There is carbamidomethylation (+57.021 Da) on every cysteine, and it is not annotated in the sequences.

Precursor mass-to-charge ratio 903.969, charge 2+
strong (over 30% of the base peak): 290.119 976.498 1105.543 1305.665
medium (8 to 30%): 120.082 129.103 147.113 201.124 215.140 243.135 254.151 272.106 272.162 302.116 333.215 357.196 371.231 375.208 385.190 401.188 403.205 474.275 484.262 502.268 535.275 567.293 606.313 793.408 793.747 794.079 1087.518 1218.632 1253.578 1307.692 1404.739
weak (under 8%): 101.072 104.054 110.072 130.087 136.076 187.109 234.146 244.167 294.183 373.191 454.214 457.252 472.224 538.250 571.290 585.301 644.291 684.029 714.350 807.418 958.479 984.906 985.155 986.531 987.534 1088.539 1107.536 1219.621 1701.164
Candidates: {"MGTLVSLEPSSVASDVSK": "99%"}
Theoretical neutral mass: 1805.9081 Da
Share of listed intensity explained: 69%
Source protein: Proteasome assembly chaperone 3 (PSMG3, Q9BT73)
Protein positions: 42-59
Observed mass: 1805.923 Da
Assignments: 976.50 y(10) | 1305.67 y(13) | 1105.54 y(11) | 290.12 b(3) | 147.11 y(1) | 403.21 b(4) | 1218.63 y(12) | 272.11 b(3)-H2O | 129.10 y(1)-H2O | 385.19 b(4)-H2O | 1404.74 y(14) | 606.31 y(6) | 484.26 b(5)-H2O | 474.28 a(5) | 502.27 b(5) | 201.12 int SL | 535.28 y(5) | 375.21 a(4) | 371.23 int GTLV | 254.15 int GTL-H2O | 243.14 int LE | 215.14 int TL | 333.22 y(3) | 272.16 int GTL | 130.09 y(1)-NH3 | 958.48 y(10)-H2O | 234.15 y(2) | 571.29 b(6)-H2O | 104.05 imm. M | 187.11 int VS

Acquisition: Organism(s): Homo sapiens. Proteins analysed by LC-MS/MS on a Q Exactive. Sample details: method: Q Exactive, LC-MS/MS. For digestion, trypsin was used. Fragmentation technique: HCD.